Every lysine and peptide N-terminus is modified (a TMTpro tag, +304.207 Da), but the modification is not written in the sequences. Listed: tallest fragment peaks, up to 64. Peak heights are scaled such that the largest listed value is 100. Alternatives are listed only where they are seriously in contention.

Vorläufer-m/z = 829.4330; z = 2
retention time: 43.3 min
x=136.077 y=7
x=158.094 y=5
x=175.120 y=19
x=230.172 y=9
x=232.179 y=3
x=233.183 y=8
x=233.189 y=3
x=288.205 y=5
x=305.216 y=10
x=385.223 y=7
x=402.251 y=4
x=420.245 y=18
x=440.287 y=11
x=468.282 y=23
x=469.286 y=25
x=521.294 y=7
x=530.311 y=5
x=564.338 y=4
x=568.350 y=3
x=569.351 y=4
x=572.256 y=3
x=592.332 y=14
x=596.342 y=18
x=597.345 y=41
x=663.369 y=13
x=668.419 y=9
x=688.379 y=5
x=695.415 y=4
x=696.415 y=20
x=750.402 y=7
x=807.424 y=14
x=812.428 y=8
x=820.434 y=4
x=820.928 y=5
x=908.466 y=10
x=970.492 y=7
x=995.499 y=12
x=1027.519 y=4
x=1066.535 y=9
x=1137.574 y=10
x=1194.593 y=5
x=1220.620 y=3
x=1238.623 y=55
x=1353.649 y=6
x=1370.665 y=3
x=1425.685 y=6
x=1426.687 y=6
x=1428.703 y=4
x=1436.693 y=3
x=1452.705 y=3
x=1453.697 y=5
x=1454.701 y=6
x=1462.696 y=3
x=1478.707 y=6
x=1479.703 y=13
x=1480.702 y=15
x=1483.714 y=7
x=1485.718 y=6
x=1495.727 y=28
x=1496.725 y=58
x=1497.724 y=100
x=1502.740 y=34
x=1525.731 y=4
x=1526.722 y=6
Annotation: 136.077 (imm. Y) | 158.094 (y1-NH3) | 175.120 (y1) | 288.205 (y2) | 305.216 (whole tag) | 385.223 (y3-NH3) | 402.251 (y3) | 420.245 (b1) | 521.294 (b2) | 530.311 (y4) | 564.338 (a3) | 592.332 (b3) | 663.369 (b4) | 688.379 (y6) | 750.402 (b5) | 807.424 (b6) | 820.434 (p-H2O²⁺) | 820.928 (p-NH3²⁺) | 908.466 (y8) | 970.492 (b7) | 995.499 (y9) | 1027.519 (b8) | 1066.535 (y10) | 1137.574 (y11) | 1220.620 (y12-H2O) | 1238.623 (y12) | 1370.665 (b11)
Proposed peptide: DTAASGYGTQNIR
ID confidence: 0.99
Elemental formula: C63[13C]7H113N19[15N]2O25
Calculated mass: 1656.8392 Da
Share of listed intensity explained: 34%
Backbone bonds with an ion: 12 of 12
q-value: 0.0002
Protein's organism: Mus musculus
Neutral mass: 1656.851 Da
Order not shown by the fragments: none

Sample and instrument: The sample is from Mus musculus. The study examines how protein solubility in mouse cerebellum changes with age, profiling soluble and insoluble (insolubilome) tissue fractions. Samples were pooled in one 18-plex TMT set, and each run is one basic pH reverse phase fraction of that pooled mix. Tissue fractions separated on short gels, in-gel trypsin digestion, TMT 18-plex labelling, pooling, basic pH RP offline fractionation, then nano C18 RP LC-MS/MS (90 min) on Orbitrap Exploris 480 in data-dependent HCD mode. Conditions of this sample: run type: fraction series; material: cerebellum; fraction: 42. Cleavage enzyme: trypsin. Measured on Orbitrap Exploris 480 (HCD).